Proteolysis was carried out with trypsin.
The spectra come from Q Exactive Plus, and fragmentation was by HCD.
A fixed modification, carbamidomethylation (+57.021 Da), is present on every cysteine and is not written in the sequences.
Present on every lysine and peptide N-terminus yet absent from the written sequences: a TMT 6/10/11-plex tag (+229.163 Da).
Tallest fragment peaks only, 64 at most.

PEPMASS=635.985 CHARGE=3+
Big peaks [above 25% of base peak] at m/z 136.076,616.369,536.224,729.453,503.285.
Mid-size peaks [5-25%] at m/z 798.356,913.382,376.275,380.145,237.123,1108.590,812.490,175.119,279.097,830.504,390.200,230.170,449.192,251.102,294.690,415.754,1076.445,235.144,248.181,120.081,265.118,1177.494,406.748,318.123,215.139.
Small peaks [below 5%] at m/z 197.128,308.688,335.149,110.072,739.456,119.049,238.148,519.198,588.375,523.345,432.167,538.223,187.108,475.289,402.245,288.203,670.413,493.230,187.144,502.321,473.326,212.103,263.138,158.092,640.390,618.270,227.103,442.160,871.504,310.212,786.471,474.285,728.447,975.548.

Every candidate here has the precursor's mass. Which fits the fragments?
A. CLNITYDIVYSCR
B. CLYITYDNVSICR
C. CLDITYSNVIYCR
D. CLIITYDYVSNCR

The answer is D. How many b and y ions does each candidate match? 4 for A, 4 for B, 4 for C and 14 for D.

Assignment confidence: very high
Marked peaks:
mz,ion
136.076,imm(Y)
158.092,y1-NH3+
175.119,y1+
187.108,int VS
187.144,int IT-CO
197.128,int IT-H2O
215.139,int IT
230.170,whole tag
235.144,int YV-CO
237.123,int TY-CO
251.102,int YD-CO
263.138,int YV
265.118,int TY
279.097,int YD
318.123,y2-NH3+
335.149,y2+
380.145,int TYD
390.200,b1+
432.167,y3-NH3+
442.160,int YDY
449.192,y3+
475.289,a2+
493.230,int ITYD
503.285,b2+
519.198,y4-NH3+
536.224,y4+
588.375,a3+
616.369,b3+
618.270,y5-NH3+
729.453,b4+
798.356,y6+
812.490,b5-H2O+
830.504,b5+
913.382,y7+
975.548,b6-H2O+
1076.445,y8+
1108.590,b7+
1177.494,y9+